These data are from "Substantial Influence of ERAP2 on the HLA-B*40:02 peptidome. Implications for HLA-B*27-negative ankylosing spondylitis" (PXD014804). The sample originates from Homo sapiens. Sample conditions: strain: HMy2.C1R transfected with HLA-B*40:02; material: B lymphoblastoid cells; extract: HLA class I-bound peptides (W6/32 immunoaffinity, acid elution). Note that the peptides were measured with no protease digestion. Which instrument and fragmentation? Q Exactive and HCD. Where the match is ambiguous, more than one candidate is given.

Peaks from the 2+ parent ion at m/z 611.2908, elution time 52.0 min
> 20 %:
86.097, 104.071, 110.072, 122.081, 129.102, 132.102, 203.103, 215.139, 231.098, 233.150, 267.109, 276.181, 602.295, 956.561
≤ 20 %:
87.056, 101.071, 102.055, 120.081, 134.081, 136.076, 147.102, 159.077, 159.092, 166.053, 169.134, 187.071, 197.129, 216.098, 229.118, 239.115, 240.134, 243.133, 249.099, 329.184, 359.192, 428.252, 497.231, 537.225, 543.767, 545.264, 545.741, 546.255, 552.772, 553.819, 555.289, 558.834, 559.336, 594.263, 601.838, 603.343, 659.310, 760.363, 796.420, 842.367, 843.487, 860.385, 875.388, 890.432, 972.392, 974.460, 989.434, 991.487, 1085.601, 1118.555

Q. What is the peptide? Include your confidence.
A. TEKWNTDNTL (0.99)

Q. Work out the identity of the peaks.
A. 86.097: imm L/I; 203.103: a2; 132.102: y1; 233.150: y2; 231.098: b2; 215.139: y2-H2O; 989.434: b8; 875.388: b7; 991.487: y8; 659.310: b5; 102.055: imm E; 159.092: imm W; 974.460: y8-NH3; 87.056: imm N; 329.184: y3-H2O; 760.363: b6; 545.741: b9^2+; 537.225: b9-NH3^2+; 359.192: b3

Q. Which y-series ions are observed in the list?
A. y1, y2 and y8.

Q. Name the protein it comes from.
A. Non-selective voltage-gated ion channel VDAC1 (VDAC1, P21796), residues 72 to 81; it is shared, with other genes numbering 1.